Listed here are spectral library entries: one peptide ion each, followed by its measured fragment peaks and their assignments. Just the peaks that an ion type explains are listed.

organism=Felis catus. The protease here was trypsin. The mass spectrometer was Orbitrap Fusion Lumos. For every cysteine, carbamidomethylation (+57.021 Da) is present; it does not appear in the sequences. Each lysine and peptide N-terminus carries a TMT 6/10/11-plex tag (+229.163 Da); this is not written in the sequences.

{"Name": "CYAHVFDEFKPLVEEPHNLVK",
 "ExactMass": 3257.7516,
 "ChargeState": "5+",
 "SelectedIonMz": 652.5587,
 "mz": [878.454, 800.451, 761.362, 733.366, 702.471, 634.372, 624.302, 588.428, 585.969, 561.765, 553.264, 524.307, 475.344, 468.795, 430.720, 420.269, 390.201, 381.184, 376.276, 235.119, 230.170, 211.144, 207.124, 136.076, 120.081, 110.071],
 "intensity": [19, 23, 27, 10, 48, 10, 84, 39, 40, 18, 24, 9, 42, 26, 16, 12, 14, 100, 91, 26, 53, 15, 10, 27, 14, 74],
 "ann": ["b10++", "y16+++", "b4", "a4", "y4", "int EFK", "b3", "y3", "b10+++", "b7++", "b2", "y7-H2O++", "y2", "y6++", "b5++", "y5++", "b1", "b4++", "y1", "int PH", "tag ion", "int PL", "int PH-CO", "imm. Y", "imm. F", "imm. H"]}
Estimated probability: 0.99

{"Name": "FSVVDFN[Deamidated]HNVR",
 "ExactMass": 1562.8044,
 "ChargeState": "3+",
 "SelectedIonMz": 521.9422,
 "mz": [902.409, 787.384, 777.432, 662.407, 640.315, 563.338, 545.327, 535.343, 525.288, 508.263, 464.270, 394.196, 388.230, 377.238, 320.661, 312.147, 263.147, 230.170, 175.118, 120.080, 110.071],
 "intensity": [27, 24, 76, 26, 55, 100, 10, 25, 83, 19, 61, 10, 31, 19, 16, 13, 17, 59, 15, 65, 24],
 "ann": ["y7", "y6", "b5", "b4", "y5", "b3", "b3-H2O", "a3", "y4", "y4-NH3", "b2", "y6++", "y3", "b1", "y5++", "y5-NH3++", "y4++", "tag ion", "y1", "imm. F", "imm. H"]}
Estimated probability: 0.99